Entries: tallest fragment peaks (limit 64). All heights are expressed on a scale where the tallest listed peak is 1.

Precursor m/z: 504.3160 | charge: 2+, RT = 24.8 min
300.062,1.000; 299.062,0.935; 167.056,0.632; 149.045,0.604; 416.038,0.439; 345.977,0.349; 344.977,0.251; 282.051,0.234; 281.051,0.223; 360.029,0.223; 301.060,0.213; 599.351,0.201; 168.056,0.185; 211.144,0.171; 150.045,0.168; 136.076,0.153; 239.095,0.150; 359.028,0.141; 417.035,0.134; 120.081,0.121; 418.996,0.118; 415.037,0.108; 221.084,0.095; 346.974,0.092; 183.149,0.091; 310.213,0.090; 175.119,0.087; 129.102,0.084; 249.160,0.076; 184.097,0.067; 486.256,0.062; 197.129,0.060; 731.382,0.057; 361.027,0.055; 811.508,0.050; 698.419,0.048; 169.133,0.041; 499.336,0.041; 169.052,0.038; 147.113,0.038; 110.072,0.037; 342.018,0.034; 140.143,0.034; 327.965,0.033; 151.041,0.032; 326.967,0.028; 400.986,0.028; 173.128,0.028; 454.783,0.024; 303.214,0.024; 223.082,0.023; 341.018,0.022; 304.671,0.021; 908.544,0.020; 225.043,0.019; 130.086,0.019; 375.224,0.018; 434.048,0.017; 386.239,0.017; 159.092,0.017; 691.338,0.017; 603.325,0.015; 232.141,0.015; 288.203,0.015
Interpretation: VPLVPK[Succinyl]VR (high, 90%)
Calculated mass: 1006.6175 Da
Mass error: -0.1 ppm
Intensity explained: 7%
Bonds covered: 5 of 7
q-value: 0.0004
Matched peaks:
- 175.119: y1
- 599.351: y4
- 698.419: y5
- 811.508: y6
- 454.783: y7(2+)
- 197.129: b2
- 310.213: b3
- 169.133: a2

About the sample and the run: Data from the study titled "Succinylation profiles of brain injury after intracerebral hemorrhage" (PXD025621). The analysed material came from Mus musculus. The sample: strain: C57BL/6; material: brain tissue; treatment: sham (saline injection); time: 3 days after surgery; extract: succinyllysine-enriched peptides. Digestion: trypsin. Measured on Q Exactive HF (HCD).